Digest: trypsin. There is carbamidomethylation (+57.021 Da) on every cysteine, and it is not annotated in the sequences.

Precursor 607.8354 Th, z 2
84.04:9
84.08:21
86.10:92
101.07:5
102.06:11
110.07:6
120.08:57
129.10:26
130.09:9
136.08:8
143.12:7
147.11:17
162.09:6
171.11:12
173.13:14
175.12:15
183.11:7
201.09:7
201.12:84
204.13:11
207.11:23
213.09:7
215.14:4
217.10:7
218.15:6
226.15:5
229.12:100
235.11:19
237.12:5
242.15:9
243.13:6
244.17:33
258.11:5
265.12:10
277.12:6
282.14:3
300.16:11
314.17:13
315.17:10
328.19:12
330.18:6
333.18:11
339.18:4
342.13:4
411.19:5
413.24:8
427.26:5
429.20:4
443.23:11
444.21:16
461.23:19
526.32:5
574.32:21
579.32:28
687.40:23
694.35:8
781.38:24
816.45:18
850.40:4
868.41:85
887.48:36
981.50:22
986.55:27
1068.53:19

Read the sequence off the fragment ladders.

Neutral precursor mass: 1213.656 Da, from m/z 607.8354 at charge 2+.

y ladder as read from the C-terminus, with water plus a proton (19.018) as the base:
y1 147.11: +128.09 = K
y2 204.13: +57.02 = G
y3 333.18: +129.05 = E
y4 461.23: +128.05 = Q
y5 574.32: +113.09 = L/I
y6 687.40: +113.08 = L/I
y7 816.45: +129.05 = E
y8 887.48: +71.03 = A
y9 986.55: +99.07 = V
Mass difference, last y ion to MH+: 228.11 = a gap (could be D + L/I, or E + V, in either order)

The b series goes from the N-terminus, and its starting value is a proton (1.007):
b2 229.12: +228.11 = a gap (could be D + L/I, or E + V, or M + P, in either order)
b3 328.19: +99.07 = V

Putting the steps together: <228.11>VAELLQEGK. This is not a full sequence. Leu and Ile weigh the same, so both are written L.

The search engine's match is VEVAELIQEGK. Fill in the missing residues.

228.11 = VE (calculated 228.111)
Peptide mass: 1213.655 Da (calculated).

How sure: very strong
Fragment annotation:
84.04 immonium E-H2O
84.08 immonium K-NH3
86.10 immonium L/I
101.07 immonium Q
102.06 immonium E
129.10 y(1)-H2O
130.09 y(1)-NH3
143.12 internal-VA-CO
147.11 y(1)
171.11 internal-VA
201.09 internal-AE
201.12 a(2)
204.13 y(2)
215.14 internal-EL-CO
229.12 b(2)
242.15 internal-IQ
243.13 internal-EL
258.11 internal-QE
282.14 internal-EVA-H2O
300.16 internal-EVA
314.17 internal-AEL
315.17 y(3)-H2O
328.19 b(3)
333.18 y(3)
413.24 internal-VAEL
427.26 internal-AELI
429.20 internal-EVAE
443.23 y(4)-H2O
444.21 y(4)-NH3
461.23 y(4)
574.32 y(5)
687.40 y(6)
816.45 y(7)
887.48 y(8)
986.55 y(9)